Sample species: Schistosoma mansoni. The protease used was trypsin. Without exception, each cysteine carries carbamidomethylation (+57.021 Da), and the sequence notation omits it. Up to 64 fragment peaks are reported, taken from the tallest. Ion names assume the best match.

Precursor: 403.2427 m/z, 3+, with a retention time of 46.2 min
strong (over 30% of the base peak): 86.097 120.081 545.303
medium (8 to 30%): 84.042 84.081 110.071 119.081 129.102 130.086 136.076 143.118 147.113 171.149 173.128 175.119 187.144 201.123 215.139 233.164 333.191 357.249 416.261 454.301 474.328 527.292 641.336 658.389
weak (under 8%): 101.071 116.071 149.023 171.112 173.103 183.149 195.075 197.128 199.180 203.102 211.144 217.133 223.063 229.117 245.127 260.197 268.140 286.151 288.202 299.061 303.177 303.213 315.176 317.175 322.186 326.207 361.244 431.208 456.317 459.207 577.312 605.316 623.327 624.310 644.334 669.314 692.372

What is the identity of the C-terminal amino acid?
It is lysine (K).

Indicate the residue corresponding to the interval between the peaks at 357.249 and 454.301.
For a gap of 97.052, the match is proline (P), with residue mass 97.053.

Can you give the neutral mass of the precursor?
1206.706 Da [(m/z − 1.00728) × 3].

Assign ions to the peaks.
147.113	y1
260.197	y2
357.249	y3
454.301	y4
527.292	b4
641.336	b5
129.102	y1-H2O
130.086	y1-NH3
268.140	b2-NH3
623.327	b5-H2O
624.310	b5-NH3
101.071	a1
84.081	Imm-K-NH3
86.097	Imm-L/I

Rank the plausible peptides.
QRIENLPPIK (confidence 99%)

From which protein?
Glutathione S-transferase class-mu 26 kDa isozyme (A0A5K4F8U1), residues 181 to 190.